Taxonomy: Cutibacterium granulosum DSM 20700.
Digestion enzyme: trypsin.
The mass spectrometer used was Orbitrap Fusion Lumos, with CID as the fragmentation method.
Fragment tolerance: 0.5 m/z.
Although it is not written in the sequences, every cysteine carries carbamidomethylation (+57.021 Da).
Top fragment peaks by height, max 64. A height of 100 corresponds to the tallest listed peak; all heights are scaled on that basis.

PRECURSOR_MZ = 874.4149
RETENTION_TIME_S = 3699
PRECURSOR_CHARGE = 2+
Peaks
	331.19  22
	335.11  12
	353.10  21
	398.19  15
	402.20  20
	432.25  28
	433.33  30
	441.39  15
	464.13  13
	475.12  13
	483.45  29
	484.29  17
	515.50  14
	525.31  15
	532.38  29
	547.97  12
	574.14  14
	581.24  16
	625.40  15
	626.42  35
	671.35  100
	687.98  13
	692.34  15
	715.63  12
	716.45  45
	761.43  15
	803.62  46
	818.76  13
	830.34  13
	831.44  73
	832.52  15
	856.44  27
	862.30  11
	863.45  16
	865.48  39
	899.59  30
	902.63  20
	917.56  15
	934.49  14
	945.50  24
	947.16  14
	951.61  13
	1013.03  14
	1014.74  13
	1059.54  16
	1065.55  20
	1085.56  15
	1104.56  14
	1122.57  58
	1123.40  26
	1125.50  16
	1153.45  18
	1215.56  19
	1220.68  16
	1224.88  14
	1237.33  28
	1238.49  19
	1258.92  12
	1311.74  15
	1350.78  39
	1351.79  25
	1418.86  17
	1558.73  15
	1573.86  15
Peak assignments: {"671.35": "y(5)", "831.44": "y(6)", "1065.55": "y(8)", "1122.57": "y(9)", "1350.78": "y(11)", "398.19": "b(5)", "626.42": "b(7)", "917.56": "b(10)", "1311.74": "b(13)", "1573.86": "b(15)", "1104.56": "y(9)-18", "899.59": "b(10)-18", "1059.54": "b(11)-18", "483.45": "a(6)", "865.48": "precursor-18^2+", "832.52": "y(6) isotope", "1123.40": "y(9) isotope", "1351.79": "y(11) isotope"}
Candidates:
#1 GGLGLLDGSFCPHFDR: 99%
Chemical formula: C77H114N22O23S
Matched intensity: 41%